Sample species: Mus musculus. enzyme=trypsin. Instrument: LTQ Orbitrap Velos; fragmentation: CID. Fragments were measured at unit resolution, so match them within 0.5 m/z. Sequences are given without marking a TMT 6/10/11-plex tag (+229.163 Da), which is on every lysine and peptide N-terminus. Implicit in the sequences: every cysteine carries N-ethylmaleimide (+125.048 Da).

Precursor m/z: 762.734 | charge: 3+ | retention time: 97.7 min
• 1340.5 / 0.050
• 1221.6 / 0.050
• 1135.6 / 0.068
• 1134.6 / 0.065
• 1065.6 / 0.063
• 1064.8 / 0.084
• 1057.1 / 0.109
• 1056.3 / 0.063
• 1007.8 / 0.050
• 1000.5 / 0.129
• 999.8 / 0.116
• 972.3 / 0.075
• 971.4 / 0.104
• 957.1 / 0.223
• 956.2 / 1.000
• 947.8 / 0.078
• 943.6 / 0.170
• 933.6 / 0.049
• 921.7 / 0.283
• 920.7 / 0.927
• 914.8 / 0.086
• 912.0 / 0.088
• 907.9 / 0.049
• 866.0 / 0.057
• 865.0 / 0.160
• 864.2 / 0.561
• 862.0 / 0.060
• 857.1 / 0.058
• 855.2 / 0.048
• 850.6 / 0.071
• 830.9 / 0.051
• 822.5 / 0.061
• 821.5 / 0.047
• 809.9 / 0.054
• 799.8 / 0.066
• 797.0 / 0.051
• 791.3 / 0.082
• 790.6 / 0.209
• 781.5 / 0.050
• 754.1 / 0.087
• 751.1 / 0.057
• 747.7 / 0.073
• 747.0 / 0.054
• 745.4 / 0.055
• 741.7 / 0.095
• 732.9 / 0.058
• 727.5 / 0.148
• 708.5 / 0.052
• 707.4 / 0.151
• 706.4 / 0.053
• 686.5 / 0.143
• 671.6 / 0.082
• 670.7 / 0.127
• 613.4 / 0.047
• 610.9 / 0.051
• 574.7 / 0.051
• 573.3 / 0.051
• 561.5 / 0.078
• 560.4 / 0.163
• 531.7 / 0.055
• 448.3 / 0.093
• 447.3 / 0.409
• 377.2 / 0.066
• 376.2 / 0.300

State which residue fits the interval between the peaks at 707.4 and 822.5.
They sit 115.1 apart, and that matches aspartate (D) (residue mass 115.0).

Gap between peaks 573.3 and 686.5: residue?
Delta = 113.2; match: leucine or isoleucine (L/I) (residue mass 113.1).

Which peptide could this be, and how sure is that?
TELLGCYSDQDFLAK (secure)

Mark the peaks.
{"y1": 376.2, "y1+i": 377.2, "y2": 447.3, "y2+i": 448.3, "y3": 560.4, "y3+i": 561.5, "b3": 573.3, "b4": 686.5, "y4": 707.4, "y4+i": 708.5, "b10(2+)": 732.9, "b11(2+)": 790.6, "y5": 822.5, "b12(2+)": 864.2, "b13(2+)": 920.7, "b14(2+)": 956.2, "b6": 971.4, "b6+i": 972.3, "b8": 1221.6}

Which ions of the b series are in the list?
b3, b4, b6, b8, b10, b11, b12, b13 and b14.

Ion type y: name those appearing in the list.
y1, y2, y3, y4 and y5.